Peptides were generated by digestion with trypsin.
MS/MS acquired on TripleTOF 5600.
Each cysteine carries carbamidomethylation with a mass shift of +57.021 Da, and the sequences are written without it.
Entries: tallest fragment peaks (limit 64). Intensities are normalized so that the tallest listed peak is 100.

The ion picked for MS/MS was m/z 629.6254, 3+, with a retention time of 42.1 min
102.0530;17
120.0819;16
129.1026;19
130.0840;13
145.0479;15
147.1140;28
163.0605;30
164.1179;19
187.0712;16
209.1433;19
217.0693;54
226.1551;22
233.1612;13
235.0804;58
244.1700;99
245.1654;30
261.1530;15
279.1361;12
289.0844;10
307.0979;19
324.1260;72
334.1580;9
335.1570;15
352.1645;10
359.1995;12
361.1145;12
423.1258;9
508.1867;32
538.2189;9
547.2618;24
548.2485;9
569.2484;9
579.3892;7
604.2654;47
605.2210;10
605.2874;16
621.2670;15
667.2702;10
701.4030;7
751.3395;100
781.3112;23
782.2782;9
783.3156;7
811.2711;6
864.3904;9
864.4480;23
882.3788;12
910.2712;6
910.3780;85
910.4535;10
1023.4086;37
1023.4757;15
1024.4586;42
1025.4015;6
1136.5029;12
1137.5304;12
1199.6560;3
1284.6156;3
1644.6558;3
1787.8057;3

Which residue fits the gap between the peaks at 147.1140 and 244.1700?
The gap amounts to 97.0560; the matching residue is proline (P) at residue mass 97.0528.

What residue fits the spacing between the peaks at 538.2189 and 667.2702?
The spacing comes out at 129.0513. That corresponds to glutamate (E), residue mass 129.0426.

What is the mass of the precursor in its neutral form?
Subtract 1.00728 from the m/z and multiply the result by 3: 1885.854 Da.

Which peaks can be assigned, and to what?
{"147.11": "y1", "244.17": "y2", "359.20": "y3", "547.26": "y5", "604.27": "y6", "751.34": "y7", "352.16": "b3", "538.22": "b5", "667.27": "b6", "781.31": "b8", "1136.50": "b11", "129.10": "y1-H2O", "130.08": "y1-NH3", "226.16": "y2-H2O", "209.14": "a2", "120.08": "F immonium"}

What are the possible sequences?
HVDEGEGGEIIFGGMDPK (0.99)

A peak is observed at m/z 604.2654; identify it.
The peak at m/z 604.2654 is assigned to y6, which represents the last 6 residues (GGMDPK), charge 1+.

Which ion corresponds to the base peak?
m/z 751.3395 is labelled y7, which refers to the last 7 residues (FGGMDPK), charge 1+.

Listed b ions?
b3, b5, b6, b8 and b11.